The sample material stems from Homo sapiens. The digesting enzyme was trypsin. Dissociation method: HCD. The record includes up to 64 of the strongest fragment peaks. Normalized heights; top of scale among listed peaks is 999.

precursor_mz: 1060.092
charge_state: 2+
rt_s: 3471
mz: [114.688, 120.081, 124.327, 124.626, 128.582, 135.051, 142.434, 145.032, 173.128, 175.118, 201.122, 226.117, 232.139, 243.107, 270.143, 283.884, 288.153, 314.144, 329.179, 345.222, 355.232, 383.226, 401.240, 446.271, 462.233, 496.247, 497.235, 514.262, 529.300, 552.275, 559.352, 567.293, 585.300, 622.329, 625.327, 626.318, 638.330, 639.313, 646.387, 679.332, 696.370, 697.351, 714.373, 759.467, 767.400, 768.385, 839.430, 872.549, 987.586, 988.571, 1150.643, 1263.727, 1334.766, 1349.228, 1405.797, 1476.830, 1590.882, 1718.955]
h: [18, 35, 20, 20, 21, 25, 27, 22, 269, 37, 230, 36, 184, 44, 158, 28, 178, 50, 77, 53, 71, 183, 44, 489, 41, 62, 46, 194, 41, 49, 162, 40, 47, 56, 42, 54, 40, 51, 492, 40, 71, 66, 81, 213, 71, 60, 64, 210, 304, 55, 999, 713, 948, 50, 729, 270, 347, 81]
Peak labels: y1 at 175.118; y2 at 232.139; y3 at 345.222; y4 at 446.271; y5 at 559.352; y6 at 646.387; y7 at 759.467; y8 at 872.549; y9 at 987.586; y10 at 1150.643; y11 at 1263.727; y12 at 1334.766; y13 at 1405.797; y14 at 1476.830; y15 at 1590.882; y16 at 1718.955; b2 at 201.122; b3 at 288.153; b4 at 401.240; b5 at 529.300; b7 at 714.373; b3-H2O at 270.143; b4-H2O at 383.226; b6-H2O at 625.327; b6-NH3 at 626.318; b7-H2O at 696.370; b7-NH3 at 697.351; b8-H2O at 767.400; b8-NH3 at 768.385; b9-NH3 at 839.430; a2 at 173.128; int(QN) at 243.107; int(QNA) at 314.144; int(SLQ) at 329.179
Peptide call: TVSLQNAAAIYDLLSITLGR
Reliability: very strong, 99%
Other contenders: nothing close
Molecular formula: C94H159N25O30; Theoretical neutral mass: 2118.1685 Da; Bond coverage: 18 of 19; Species: Homo sapiens